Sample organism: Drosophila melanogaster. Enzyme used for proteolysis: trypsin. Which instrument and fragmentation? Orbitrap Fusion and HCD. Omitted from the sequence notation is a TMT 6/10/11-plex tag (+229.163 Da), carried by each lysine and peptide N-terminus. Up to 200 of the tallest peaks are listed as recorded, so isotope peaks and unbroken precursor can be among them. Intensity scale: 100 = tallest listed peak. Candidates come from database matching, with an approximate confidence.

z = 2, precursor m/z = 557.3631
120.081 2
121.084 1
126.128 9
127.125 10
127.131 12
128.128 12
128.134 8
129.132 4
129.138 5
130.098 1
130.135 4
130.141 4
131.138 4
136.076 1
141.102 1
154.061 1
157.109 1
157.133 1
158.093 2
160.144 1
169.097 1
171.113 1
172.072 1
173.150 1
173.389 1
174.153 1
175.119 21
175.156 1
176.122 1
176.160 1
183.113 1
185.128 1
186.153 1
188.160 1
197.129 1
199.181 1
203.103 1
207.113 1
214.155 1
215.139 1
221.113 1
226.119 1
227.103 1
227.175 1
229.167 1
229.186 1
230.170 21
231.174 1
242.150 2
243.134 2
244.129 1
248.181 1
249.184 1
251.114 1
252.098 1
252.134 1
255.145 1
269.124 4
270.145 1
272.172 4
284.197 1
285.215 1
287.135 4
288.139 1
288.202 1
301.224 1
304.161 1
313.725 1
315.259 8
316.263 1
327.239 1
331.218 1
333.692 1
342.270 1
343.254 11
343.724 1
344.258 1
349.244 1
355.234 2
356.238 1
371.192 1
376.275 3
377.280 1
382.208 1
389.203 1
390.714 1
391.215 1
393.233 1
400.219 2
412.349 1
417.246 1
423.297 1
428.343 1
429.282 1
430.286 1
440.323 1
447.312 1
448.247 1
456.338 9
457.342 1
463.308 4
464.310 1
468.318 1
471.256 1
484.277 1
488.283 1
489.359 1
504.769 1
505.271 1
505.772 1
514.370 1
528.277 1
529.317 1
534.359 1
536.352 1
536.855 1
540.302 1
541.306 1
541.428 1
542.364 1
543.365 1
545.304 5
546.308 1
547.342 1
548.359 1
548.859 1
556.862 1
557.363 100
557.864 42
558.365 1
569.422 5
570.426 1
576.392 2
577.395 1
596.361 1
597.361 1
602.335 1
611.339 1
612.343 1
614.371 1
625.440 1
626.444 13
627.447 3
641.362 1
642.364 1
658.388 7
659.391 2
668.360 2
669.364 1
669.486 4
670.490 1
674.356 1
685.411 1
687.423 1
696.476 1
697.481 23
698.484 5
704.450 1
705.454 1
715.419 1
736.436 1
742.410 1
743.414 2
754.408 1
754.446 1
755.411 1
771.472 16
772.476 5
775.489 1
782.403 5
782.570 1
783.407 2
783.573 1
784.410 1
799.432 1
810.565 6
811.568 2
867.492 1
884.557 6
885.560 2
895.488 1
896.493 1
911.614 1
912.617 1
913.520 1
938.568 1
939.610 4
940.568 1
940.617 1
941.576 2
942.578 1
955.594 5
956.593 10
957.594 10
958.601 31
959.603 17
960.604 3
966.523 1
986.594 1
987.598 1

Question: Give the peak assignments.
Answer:
m/z 126.13: tag reporter
m/z 127.13: tag reporter
m/z 127.13: tag reporter
m/z 128.13: tag reporter
m/z 128.13: tag reporter
m/z 129.13: tag reporter
m/z 129.14: tag reporter
m/z 130.14: tag reporter
m/z 130.14: tag reporter
m/z 131.14: tag reporter
m/z 157.11: y1-H2O
m/z 157.13: internal AI-CO
m/z 158.09: y1-NH3
m/z 171.11: internal LG
m/z 175.12: y1
m/z 176.12: y1 isotope
m/z 185.13: internal AI
m/z 199.18: internal LL-CO
m/z 215.14: internal IE-CO
m/z 227.18: internal LL
m/z 230.17: whole tag
m/z 231.17: whole tag isotope
m/z 242.15: internal LGA
m/z 243.13: internal IE
m/z 284.20: internal LLG
m/z 287.14: y2-NH3
m/z 288.14: y2-NH3 isotope
m/z 304.16: y2
m/z 315.26: a1
m/z 316.26: a1 isotope
m/z 343.25: b1
m/z 344.26: b1 isotope
m/z 355.23: internal LLGA
m/z 356.24: internal LLGA isotope
m/z 371.19: internal GAIE
m/z 400.22: y3-NH3
m/z 417.25: y3
m/z 428.34: a2
m/z 456.34: b2
m/z 457.34: b2 isotope
m/z 471.26: y4-NH3
m/z 488.28: y4
m/z 528.28: y5-NH3
m/z 541.43: a3
m/z 545.30: y5
m/z 546.31: y5 isotope
m/z 548.36: p-H2O 2+
m/z 548.86: p-H2O 2+ isotope
m/z 557.36: p 2+
m/z 557.86: p 2+ isotope
m/z 558.37: p 2+ 2nd isotope
m/z 569.42: b3
m/z 570.43: b3 isotope
m/z 626.44: b4
m/z 627.45: b4 isotope
m/z 641.36: y6-NH3
m/z 642.36: y6-NH3 isotope
m/z 658.39: y6
m/z 659.39: y6 isotope
m/z 669.49: a5
m/z 670.49: a5 isotope
m/z 697.48: b5
m/z 698.48: b5 isotope
m/z 754.45: y7-NH3
m/z 771.47: y7
m/z 772.48: y7 isotope
m/z 782.57: a6
m/z 783.57: a6 isotope
m/z 810.57: b6
m/z 811.57: b6 isotope
m/z 911.61: a7
m/z 912.62: a7 isotope
m/z 939.61: b7
m/z 940.62: b7 isotope

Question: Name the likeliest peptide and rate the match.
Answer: ILLGAIER
Assignment confidence: 99%

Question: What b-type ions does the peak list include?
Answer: b1, b2, b3, b4, b5, b6 and b7.